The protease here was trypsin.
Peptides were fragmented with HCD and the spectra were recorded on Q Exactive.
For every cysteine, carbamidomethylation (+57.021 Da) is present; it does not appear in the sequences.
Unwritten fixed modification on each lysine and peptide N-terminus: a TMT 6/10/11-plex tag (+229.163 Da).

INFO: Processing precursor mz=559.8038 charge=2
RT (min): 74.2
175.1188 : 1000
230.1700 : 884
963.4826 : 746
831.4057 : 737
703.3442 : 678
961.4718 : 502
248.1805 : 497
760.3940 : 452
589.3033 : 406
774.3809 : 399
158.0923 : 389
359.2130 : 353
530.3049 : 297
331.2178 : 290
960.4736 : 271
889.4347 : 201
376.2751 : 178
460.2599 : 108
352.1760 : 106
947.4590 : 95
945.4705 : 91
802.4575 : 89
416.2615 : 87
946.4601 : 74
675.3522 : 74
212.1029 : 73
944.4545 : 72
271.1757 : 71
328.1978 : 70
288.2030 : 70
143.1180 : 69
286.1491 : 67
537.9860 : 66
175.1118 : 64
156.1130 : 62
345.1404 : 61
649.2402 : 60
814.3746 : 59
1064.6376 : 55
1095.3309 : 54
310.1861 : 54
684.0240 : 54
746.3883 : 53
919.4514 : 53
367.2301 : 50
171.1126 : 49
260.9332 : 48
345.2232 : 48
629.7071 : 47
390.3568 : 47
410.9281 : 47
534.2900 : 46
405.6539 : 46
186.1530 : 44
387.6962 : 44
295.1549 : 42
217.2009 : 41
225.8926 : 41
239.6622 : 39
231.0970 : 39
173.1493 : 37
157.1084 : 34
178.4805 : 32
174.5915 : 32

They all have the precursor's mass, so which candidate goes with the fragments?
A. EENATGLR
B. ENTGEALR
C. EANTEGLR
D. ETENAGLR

D. The b and y ions that match come to 7 for A, 5 for B, 7 for C and 12 for D.

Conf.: confident
Explained peaks:
175.1188 → y(1)
288.2030 → y(2)
345.2232 → y(3)
416.2615 → y(4)
530.3049 → y(5)
760.3940 → y(7)
359.2130 → b(1)
460.2599 → b(2)
589.3033 → b(3)
703.3442 → b(4)
774.3809 → b(5)
831.4057 → b(6)
157.1084 → y(1)-H2O
158.0923 → y(1)-NH3
271.1757 → y(2)-NH3
328.1978 → y(3)-NH3
814.3746 → b(6)-NH3
331.2178 → a(1)
675.3522 → a(4)
746.3883 → a(5)
143.1180 → internal GL-CO
171.1126 → internal GL
231.0970 → internal TE
345.1404 → internal TEN
230.1700 → cleaved tag